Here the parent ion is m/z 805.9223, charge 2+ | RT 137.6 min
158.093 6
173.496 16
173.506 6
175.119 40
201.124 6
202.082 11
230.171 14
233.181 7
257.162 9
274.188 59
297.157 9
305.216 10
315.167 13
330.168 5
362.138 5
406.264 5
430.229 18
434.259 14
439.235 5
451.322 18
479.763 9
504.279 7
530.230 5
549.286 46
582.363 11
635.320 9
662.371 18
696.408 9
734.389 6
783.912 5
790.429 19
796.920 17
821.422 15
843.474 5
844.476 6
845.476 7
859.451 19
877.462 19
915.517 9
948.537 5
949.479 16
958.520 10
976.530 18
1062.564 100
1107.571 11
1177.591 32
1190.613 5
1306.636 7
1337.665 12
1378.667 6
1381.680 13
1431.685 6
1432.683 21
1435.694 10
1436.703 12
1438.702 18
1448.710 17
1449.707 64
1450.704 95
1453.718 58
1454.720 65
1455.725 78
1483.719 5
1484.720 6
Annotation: y1 (175.119) | y2 (274.188) | y4 (504.279) | y5 (635.320) | y6 (734.389) | y7 (821.422) | y8 (949.479) | y9 (1062.564) | y10 (1177.591) | b1 (434.259) | b2 (549.286) | b3 (662.371) | b4 (790.429) | b5 (877.462) | b6 (976.530) | b7 (1107.571) | b9 (1337.665) | y1-NH3 (158.093) | y2-NH3 (257.162) | b5-H2O (859.451) | b6-H2O (958.520) | b8-H2O (1190.613) | a1 (406.264) | a6 (948.537) | precursor-H2O++ (796.920) | internal QSV-H2O (297.157) | internal QSV (315.167) | internal TEV (330.168) | internal MTE (362.138) | whole tag (305.216)
Best hit: [TMTpro]-EDIQSVMTEVR (very strong)
PTMs: a TMTpro tag on the N-terminus | Molecular formula: C61[13C]7H116N16[15N]2O24S | Error: -0.4 ppm | Matched intensity: 46% | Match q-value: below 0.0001 | Protein match: Coatomer subunit beta (Copb1, Q9JIF7) | Residues: 470-480 | Neutral mass: 1609.830 Da | Stretches of unproven order: T8-E9

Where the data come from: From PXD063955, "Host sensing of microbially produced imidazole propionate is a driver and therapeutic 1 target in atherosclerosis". Material from Mus musculus was analysed. Proteolysis: trypsin. The peptide ions were fragmented by HCD; the mass spectrometer was Orbitrap Fusion.